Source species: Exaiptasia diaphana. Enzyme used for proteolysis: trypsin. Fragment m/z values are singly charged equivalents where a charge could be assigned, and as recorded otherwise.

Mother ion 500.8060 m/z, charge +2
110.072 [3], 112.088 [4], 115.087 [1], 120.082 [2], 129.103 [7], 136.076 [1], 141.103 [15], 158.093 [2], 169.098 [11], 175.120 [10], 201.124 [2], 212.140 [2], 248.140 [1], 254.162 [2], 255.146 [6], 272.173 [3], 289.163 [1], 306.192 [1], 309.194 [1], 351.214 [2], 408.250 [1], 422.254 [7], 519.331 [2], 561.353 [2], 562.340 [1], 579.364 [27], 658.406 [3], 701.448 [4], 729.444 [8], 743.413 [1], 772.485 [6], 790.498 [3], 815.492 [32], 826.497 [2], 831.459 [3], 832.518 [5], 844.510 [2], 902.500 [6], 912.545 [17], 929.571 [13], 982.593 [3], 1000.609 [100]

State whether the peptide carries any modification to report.
None to report.

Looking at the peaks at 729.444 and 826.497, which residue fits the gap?
A gap of 97.053 fits proline (P), residue mass 97.053.

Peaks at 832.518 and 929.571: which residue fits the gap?
That is a gap of 97.053, so it matches proline (P) (residue mass 97.053).

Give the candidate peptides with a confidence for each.
APPRPPLPR (99%)

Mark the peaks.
{"p": 1000.609, "y7-NH3": 815.492, "y5": 579.364, "y8-NH3": 912.545, "a2": 141.103, "y8": 929.571, "b2": 169.098, "y1": 175.120, "b7": 729.444, "b4": 422.254, "y2-NH3": 255.146, "y7": 832.518, "a7": 701.448, "R-NH3 immonium": 112.088, "PPRPPL internal": 658.406, "y2": 272.173, "PPR internal": 351.214, "y1-NH3": 158.093, "b8": 826.497, "y2-H2O": 254.162, "PRPPL internal": 561.353, "y7-NH3++": 408.250, "b3-H2O": 248.140, "y5-NH3": 562.340}